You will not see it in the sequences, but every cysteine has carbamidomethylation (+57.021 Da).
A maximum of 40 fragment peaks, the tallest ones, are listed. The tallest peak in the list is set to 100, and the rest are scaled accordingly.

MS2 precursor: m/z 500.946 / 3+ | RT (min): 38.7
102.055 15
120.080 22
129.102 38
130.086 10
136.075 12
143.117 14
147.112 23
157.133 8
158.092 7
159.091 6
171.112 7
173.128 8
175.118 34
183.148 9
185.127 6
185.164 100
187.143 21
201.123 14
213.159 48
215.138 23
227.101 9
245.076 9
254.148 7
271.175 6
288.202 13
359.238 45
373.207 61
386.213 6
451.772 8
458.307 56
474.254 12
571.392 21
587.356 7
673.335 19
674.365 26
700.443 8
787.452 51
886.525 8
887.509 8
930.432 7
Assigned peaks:
Imm-E 102.06
y1-17 158.09
y1 175.12
y2-17 271.18
y2 288.20
y3 359.24
y4 458.31
y5 571.39
b8 930.43
Peptide: VKDLTEDELVALR - near certain
Calculated monoisotopic mass: 1499.8195 Da
Backbone bonds with an ion: 5 of 12
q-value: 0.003
Observed mass: 1499.816 Da

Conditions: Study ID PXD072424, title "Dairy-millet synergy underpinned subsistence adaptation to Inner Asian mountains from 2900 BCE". The protease here was trypsin. Mass spectrometer: Q Exactive HF.